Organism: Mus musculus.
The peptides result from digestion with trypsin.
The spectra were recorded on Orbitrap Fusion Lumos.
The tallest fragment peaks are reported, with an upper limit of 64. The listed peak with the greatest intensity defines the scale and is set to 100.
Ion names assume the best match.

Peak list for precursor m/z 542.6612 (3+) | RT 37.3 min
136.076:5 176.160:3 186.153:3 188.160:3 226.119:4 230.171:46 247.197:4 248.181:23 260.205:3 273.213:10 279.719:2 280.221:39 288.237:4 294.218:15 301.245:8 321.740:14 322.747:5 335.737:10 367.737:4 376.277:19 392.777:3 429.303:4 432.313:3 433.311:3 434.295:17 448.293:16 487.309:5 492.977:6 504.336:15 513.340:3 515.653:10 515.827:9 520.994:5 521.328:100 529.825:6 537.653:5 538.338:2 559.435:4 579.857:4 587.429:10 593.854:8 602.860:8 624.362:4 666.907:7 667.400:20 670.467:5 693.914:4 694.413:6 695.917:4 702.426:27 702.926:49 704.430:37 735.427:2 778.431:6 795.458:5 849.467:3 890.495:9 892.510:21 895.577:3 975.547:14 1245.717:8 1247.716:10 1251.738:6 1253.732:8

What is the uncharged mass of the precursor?
1624.962 Da, where the mass equals 3 times (m/z − 1.00728).

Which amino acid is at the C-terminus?
K, lysine.

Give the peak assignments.
376.277 (y1 +K[TMT6plex]), 504.336 (y2 +Q), 667.400 (y3 +Y), 795.458 (y4 +Q), 892.510 (y5 +P), 587.429 (b1 +[TMT6plex]-K[TMT6plex]), 294.218 (b1^2), 367.737 (b2^2 +M[Oxidation]), 487.309 (y2-NH3), 778.431 (y4-NH3), 975.547 (y6-CH4SO), 670.467 (b2-CH4SO), 895.577 (b4-CH4SO), 559.435 (a1), 521.328 (precursor-CH4SO^3), 136.076 (Imm-Y), 230.171 (tag ion)

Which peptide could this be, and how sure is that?
[TMT6plex]-K[TMT6plex]M[Oxidation]PQYQK[TMT6plex] (0.99)

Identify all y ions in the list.
y1, y2, y3, y4 and y5.

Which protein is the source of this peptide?
Syntaxin-binding protein 1 (Stxbp1, O08599), residues 333 to 339; it is shared, with other genes numbering 1.

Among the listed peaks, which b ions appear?
b1 and b2.

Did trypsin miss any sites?
It contains 1, located after K1.